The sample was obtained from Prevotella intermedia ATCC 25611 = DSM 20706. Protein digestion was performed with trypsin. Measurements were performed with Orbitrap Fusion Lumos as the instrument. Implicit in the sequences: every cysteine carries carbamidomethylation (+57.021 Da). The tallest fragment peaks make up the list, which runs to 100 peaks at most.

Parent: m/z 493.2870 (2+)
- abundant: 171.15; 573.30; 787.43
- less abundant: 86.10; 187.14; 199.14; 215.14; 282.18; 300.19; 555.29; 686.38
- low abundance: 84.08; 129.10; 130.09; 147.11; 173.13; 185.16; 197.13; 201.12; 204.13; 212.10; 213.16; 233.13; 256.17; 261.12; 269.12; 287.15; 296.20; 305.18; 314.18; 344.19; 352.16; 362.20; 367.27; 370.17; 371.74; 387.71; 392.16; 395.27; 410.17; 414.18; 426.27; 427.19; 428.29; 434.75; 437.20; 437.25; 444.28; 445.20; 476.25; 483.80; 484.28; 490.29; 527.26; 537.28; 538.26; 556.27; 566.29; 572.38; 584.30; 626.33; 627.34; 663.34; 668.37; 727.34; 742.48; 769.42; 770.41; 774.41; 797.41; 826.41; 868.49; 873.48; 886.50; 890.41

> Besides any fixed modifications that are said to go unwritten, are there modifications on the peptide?
None.

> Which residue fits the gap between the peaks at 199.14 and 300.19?
The match is threonine (T): gap 101.05, residue mass 101.05.

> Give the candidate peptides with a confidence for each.
VVTLPNGTGK [99%]

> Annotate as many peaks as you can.
84.08: Imm-K-NH3, 86.10: Imm-L/I, 129.10: y1-H2O, 130.09: y1-NH3, 147.11: y1, 171.15: a2, 173.13: VT-CO internal, 187.14: TL-CO internal, 197.13: TL-H2O internal, 199.14: b2, 201.12: VT internal, 204.13: y2, 212.10: PN internal, 215.14: TL internal, 269.12: PNG internal, 282.18: b3-H2O, 287.15: y6^2+, 300.19: b3, 305.18: y3, 344.19: y4-H2O, 362.20: y4, 370.17: PNGT internal, 395.27: b4-H2O, 427.19: PNGTG internal, 434.75: y9-H2O^2+, 476.25: y5, 484.28: p-H2O^2+, 555.29: y6-H2O, 556.27: y6-NH3, 573.30: y6, 668.37: y7-H2O, 686.38: y7, 769.42: y8-H2O, 770.41: y8-NH3, 787.43: y8, 868.49: y9-H2O, 886.50: y9

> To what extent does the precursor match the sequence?
The computed m/z is 493.2875; the error is therefore -1.0 ppm.